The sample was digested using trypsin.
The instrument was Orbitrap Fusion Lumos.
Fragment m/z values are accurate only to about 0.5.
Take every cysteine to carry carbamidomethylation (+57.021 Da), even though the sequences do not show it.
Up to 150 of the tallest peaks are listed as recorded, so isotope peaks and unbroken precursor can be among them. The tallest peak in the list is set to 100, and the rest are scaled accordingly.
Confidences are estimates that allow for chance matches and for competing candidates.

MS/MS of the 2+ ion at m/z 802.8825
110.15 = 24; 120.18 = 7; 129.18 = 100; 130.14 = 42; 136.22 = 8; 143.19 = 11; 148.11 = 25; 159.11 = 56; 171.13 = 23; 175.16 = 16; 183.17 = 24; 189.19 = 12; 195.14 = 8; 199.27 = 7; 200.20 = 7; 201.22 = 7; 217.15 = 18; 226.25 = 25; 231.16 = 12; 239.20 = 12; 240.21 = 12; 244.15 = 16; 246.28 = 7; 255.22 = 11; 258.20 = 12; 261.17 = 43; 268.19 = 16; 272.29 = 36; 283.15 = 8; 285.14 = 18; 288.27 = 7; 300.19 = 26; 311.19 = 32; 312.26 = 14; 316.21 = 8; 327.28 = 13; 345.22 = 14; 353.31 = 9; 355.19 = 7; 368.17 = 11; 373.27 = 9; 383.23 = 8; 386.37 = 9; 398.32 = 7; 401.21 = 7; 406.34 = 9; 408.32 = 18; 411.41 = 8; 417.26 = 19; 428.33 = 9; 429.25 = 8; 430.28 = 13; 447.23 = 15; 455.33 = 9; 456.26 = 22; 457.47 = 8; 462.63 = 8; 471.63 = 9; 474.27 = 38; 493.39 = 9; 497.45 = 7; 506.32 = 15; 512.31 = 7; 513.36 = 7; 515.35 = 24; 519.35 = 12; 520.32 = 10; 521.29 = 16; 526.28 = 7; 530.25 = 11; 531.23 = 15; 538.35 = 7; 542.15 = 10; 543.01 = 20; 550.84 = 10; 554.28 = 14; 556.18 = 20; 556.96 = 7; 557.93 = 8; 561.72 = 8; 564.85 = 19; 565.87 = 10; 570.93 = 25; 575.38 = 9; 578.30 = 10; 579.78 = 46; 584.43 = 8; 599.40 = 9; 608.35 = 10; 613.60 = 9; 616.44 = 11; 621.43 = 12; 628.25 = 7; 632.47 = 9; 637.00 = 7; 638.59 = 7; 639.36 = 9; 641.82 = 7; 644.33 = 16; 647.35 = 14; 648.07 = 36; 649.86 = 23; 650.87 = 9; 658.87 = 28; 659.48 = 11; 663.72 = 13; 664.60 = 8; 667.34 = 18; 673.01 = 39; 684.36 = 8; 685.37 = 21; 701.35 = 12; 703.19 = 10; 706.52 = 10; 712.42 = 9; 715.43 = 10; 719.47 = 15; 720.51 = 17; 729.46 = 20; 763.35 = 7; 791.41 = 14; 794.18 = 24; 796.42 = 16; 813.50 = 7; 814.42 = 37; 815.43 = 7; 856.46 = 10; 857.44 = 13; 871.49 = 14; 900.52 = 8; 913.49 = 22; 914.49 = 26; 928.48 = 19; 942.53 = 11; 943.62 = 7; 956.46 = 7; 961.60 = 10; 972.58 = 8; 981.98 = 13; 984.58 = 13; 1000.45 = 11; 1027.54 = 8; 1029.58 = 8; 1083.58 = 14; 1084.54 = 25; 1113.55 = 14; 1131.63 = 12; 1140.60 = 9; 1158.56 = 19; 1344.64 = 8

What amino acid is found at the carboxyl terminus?
E, that is, glutamate.

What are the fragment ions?
148.11 → y1+ +E
261.17 → y2+ +L
447.23 → y3+ +W
814.42 → y6+ +HTE
961.60 → y7+ +F
1131.63 → y9+ +GI
217.15 → b2+ +TD
345.22 → b3+ +K
474.27 → b4+ +E
531.23 → b5+ +G
644.33 → b6+ +I
791.41 → b7+ +F
928.48 → b8+ +H
1029.58 → b9+ +T
1158.56 → b10+ +E
579.78 → b10++
1344.64 → b11+ +W
673.01 → b11++
199.27 → b2-H2O+
327.28 → b3-H2O+
456.26 → b4-H2O+
513.36 → b5-H2O+
1140.60 → b10-H2O+
189.19 → a2+
763.35 → a7+
794.18 → parent-H2O++
110.15 → imm(H)
120.18 → imm(F)
159.11 → imm(W)
815.43 → y6+ isotope

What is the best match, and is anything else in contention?
TDKEGIFHTEWLE - 0.99

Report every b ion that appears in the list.
b2, b3, b4, b5, b6, b7, b8, b9, b10 and b11.

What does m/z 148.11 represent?
For m/z 148.11, the assignment is y1+: the last residue (E), charge 1+.

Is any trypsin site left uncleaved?
Cleavage did not occur after K3; the total is 1.

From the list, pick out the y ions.
y1, y2, y3, y6, y7 and y9.